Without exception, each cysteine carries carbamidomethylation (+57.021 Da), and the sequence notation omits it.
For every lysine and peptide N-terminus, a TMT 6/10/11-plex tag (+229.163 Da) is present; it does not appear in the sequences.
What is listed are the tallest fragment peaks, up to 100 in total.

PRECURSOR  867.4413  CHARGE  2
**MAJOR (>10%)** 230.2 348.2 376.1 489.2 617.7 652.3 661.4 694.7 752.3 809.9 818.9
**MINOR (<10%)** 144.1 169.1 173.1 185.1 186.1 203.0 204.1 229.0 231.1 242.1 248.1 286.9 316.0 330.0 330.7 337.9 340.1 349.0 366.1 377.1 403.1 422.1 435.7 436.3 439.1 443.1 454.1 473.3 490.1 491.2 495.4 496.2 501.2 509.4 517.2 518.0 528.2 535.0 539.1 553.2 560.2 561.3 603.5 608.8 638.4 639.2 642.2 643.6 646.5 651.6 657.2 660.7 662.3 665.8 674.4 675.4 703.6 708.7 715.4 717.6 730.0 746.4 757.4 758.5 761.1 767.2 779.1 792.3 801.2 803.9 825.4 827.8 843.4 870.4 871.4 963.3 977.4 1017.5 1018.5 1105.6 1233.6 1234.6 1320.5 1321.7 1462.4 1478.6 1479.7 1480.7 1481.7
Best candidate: SKPVFSES(+79.97)LSD
Chance of being right: 75%
Runners-up: SKPVFSESLS(+79.97)D [15%]; SKPVFS(+79.97)ESLSD [10%]
The site of the modification is ambiguous.
Protein: Mitochondrial import inner membrane translocase subunit Tim8 A (TIMM8A, O60220)
Protein positions: 87-97
Protein's organism: Homo sapiens
Measured neutral mass: 1732.868 Da
Labelled peaks for the first candidate: 203.0 is y2-H2O, 403.1 is y4-H3PO4, 501.2 is y4, 617.7 is b7++, 646.5 is a2, 652.3 is b8-H3PO4++, 674.4 is b2, 752.3 is b10-H3PO4++, 818.9 is prec-H3PO4++, 963.3 is y8, 1017.5 is b5, 1018.5 is b5 iso1, 1233.6 is b7

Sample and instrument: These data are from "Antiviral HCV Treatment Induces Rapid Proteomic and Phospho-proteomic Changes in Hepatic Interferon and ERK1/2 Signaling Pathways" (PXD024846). Species sampled: Homo sapiens. Measurements were performed with Orbitrap Fusion as the instrument. Fragments were measured at unit resolution, so match them within 0.5 m/z.